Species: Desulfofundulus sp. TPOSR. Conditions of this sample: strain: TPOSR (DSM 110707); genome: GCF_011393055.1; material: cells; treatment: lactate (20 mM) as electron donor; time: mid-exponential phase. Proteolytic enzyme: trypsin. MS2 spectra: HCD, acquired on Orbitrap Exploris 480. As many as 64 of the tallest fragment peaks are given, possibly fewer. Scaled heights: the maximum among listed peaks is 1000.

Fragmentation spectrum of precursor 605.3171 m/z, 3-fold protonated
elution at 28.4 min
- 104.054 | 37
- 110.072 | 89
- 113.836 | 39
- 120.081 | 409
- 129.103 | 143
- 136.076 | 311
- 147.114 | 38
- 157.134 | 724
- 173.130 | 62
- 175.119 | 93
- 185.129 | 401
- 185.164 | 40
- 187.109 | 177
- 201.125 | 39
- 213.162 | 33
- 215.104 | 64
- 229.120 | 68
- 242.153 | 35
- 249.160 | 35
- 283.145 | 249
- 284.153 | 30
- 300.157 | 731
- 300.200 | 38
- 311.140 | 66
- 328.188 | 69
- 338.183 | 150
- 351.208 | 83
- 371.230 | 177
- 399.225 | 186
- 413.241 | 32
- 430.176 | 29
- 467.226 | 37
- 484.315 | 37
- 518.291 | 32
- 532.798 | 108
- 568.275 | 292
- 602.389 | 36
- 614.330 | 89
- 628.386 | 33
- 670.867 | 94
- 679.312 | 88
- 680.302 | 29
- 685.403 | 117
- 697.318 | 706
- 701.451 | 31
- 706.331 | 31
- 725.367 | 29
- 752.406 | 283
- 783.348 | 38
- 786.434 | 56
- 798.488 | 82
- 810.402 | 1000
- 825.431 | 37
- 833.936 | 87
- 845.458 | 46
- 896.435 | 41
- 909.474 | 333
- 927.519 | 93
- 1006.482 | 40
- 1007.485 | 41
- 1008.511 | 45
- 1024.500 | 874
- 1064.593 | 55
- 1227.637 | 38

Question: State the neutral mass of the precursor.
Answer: 1812.929 Da, calculated as (m/z − 1.00728) × 3.

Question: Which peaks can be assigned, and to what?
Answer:
147.114 y1 +K
628.386 y5
685.403 y6 +G
798.488 y7 +L
927.519 y8 +E
1064.593 y9 +H
532.798 y9²⁺
614.330 y10²⁺ +Y
670.867 y11²⁺ +L
752.406 y12²⁺ +Y
833.936 y13²⁺ +Y
311.140 b2 +FY
129.103 y1-H2O
825.431 y13-NH3²⁺
283.145 a2
300.157 int ELG
430.176 int YHE
110.072 immonium H
120.081 immonium F
136.076 immonium Y

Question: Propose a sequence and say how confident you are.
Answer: FYYLYHELGPDRIK
P(correct): 0.99

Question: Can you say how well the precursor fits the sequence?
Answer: Error +5.3 ppm vs. calculated m/z 605.3139.

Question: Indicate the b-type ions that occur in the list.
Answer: b2.